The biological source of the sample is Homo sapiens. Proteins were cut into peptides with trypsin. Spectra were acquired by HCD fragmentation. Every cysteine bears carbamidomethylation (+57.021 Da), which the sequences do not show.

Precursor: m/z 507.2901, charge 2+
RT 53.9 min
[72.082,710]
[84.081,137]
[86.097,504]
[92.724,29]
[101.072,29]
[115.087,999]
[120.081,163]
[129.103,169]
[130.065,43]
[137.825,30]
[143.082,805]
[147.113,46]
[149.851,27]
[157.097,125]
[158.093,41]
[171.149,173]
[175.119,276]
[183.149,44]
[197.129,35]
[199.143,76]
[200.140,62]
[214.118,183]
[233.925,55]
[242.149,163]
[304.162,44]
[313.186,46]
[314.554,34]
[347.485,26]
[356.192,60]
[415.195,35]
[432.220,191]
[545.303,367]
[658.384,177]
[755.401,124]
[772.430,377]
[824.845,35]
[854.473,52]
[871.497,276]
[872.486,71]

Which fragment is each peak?
175.119 (y1); 304.162 (y2); 432.220 (y3); 545.303 (y4); 658.384 (y5); 772.430 (y6); 871.497 (y7); 143.082 (b1); 242.149 (b2); 356.192 (b3); 158.093 (y1-NH3); 415.195 (y3-NH3); 755.401 (y6-NH3); 854.473 (y7-NH3); 115.087 (a1); 214.118 (internal VN); 72.082 (imm. V); 86.097 (imm. L/I); 101.072 (imm. Q)

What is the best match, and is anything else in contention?
1. [+43.0058]-VVNLLQER (99%)

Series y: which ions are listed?
y1, y2, y3, y4, y5, y6 and y7.

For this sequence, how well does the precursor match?
With a calculated m/z of 507.2905, the error comes to -0.9 ppm.